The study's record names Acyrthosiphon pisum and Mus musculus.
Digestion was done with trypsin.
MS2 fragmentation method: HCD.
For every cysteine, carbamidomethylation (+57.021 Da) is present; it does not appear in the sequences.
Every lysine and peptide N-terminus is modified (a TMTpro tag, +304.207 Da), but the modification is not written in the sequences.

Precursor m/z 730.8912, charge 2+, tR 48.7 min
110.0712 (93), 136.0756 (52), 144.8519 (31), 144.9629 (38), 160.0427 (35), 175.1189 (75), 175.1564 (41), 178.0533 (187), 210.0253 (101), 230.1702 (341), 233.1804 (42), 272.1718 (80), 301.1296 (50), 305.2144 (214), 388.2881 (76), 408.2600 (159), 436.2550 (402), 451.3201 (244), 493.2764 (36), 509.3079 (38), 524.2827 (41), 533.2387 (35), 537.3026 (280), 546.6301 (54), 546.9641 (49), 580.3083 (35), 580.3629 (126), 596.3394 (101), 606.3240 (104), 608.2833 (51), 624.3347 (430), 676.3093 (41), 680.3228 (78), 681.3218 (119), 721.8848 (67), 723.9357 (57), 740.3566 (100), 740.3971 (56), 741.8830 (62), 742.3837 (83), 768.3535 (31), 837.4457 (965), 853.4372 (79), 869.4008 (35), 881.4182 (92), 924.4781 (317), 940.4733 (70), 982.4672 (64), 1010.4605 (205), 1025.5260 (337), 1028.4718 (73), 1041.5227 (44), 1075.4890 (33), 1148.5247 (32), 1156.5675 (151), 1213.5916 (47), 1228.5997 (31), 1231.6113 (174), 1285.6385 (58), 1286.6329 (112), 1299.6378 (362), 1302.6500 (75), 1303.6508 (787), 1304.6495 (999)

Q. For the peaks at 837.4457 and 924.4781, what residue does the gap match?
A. gap=87.0324; residue=serine (S); residue mass=87.0320

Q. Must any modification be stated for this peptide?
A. No, none to report.

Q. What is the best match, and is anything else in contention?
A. MTSPCEK
Estimated confidence: 99%
Close rivals: -

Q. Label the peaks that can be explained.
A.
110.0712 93 ?
136.0756 52 ?
144.8519 31 ?
144.9629 38 ?
160.0427 35 ?
175.1189 75 ?
175.1564 41 ?
178.0533 187 ?
210.0253 101 ?
230.1702 341 ?
233.1804 42 ?
272.1718 80 ?
301.1296 50 ?
305.2144 214 tag ion
388.2881 76 ?
408.2600 159 a1
436.2550 402 b1
451.3201 244 y1
493.2764 36 ?
509.3079 38 a2
524.2827 41 ?
533.2387 35 ?
537.3026 280 b2
546.6301 54 ?
546.9641 49 ?
580.3083 35 ?
580.3629 126 y2
596.3394 101 a3
606.3240 104 b3-H2O
608.2833 51 ?
624.3347 430 b3
676.3093 41 ?
680.3228 78 ?
681.3218 119 ?
721.8848 67 p-H2O(2+)
723.9357 57 ?
740.3566 100 ?
740.3971 56 y3
741.8830 62 ?
742.3837 83 ?
768.3535 31 ?
837.4457 965 y4
853.4372 79 ?
869.4008 35 ?
881.4182 92 b5
924.4781 317 y5
940.4733 70 ?
982.4672 64 a6
1010.4605 205 b6
1025.5260 337 y6
1028.4718 73 ?
1041.5227 44 ?
1075.4890 33 ?
1148.5247 32 ?
1156.5675 151 ?
1213.5916 47 ?
1228.5997 31 ?
1231.6113 174 ?
1285.6385 58 ?
1286.6329 112 ?
1299.6378 362 ?
1302.6500 75 ?
1303.6508 787 ?
1304.6495 999 ?

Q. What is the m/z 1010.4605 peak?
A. What appears at m/z 1010.4605 is b6, namely the first 6 residues (MTSPCE), charge 1+.

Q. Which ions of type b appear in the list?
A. b1, b2, b3, b5 and b6.

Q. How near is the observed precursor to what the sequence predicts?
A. With a calculated m/z of 730.8903, the error comes to +1.3 ppm.

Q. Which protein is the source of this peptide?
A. Ecotropic viral integration site 5 protein (Evi5, P97366, Mus musculus), residues 194 to 200.